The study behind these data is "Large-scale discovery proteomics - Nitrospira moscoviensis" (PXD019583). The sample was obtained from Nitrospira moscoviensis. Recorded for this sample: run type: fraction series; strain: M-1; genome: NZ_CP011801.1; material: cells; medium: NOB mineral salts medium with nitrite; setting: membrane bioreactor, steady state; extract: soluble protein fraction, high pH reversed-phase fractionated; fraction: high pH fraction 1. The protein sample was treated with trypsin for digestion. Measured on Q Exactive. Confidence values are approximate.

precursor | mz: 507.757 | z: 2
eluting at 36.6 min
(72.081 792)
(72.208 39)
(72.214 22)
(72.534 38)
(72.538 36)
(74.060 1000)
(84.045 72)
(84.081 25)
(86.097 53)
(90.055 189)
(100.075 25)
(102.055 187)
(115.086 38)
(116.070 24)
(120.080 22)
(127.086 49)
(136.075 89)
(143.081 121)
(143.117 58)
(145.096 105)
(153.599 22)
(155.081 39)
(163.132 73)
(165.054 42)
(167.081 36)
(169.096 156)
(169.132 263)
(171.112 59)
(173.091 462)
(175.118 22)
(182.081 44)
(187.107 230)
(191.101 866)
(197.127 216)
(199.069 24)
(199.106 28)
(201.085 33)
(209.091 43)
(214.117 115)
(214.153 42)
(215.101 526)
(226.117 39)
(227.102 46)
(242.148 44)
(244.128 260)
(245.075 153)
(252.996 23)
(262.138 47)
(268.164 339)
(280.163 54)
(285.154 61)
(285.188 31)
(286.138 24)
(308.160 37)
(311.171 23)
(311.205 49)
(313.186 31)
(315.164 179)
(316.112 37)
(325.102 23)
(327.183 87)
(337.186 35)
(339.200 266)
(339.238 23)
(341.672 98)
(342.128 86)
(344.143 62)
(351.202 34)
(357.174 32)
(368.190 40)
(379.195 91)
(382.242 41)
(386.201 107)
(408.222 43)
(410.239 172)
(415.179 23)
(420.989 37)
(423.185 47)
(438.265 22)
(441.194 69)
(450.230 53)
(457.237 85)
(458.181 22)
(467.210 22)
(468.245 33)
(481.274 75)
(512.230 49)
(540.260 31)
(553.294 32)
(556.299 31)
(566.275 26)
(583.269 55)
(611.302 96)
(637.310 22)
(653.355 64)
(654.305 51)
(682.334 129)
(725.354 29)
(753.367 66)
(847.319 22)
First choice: VDEPVAAAATA [0.99]
Formula: C43H71N11O17
Calculated monoisotopic mass: 1013.5029 Da
Bonds covered: 9 of 10
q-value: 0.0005
Organism: Nitrospira moscoviensis
Neutral mass: 1013.499 Da
Matched peaks: 72.08 imm(V), 74.06 imm(T), 84.05 imm(E-H2O), 90.06 y(1), 102.06 imm(E), 115.09 internal AA-CO, 143.08 internal AA, 143.12 internal VA-CO, 169.13 internal PV-CO, 171.11 internal VA, 173.09 y(2)-H2O, 187.11 a(2), 191.10 y(2), 197.13 internal PV, 199.11 internal EP-CO, 209.09 internal EP-H2O, 214.12 internal AAA, 215.10 b(2), 227.10 internal EP, 242.15 internal VAA, 244.13 y(3)-H2O, 245.08 internal DE, 262.14 y(3), 268.16 internal PVA, 285.15 internal AAAA, 313.19 internal VAAA, 315.16 y(4)-H2O, 339.20 internal PVAA, 342.13 internal DEP, 344.14 b(3), 386.20 y(5)-H2O, 410.24 internal PVAAA, 423.19 b(4)-H2O, 441.19 b(4), 457.24 y(6)-H2O, 481.27 internal PVAAAA, 540.26 b(5), 556.30 y(7)-H2O, 611.30 b(6), 653.36 y(8)-H2O, 682.33 b(7), 753.37 b(8)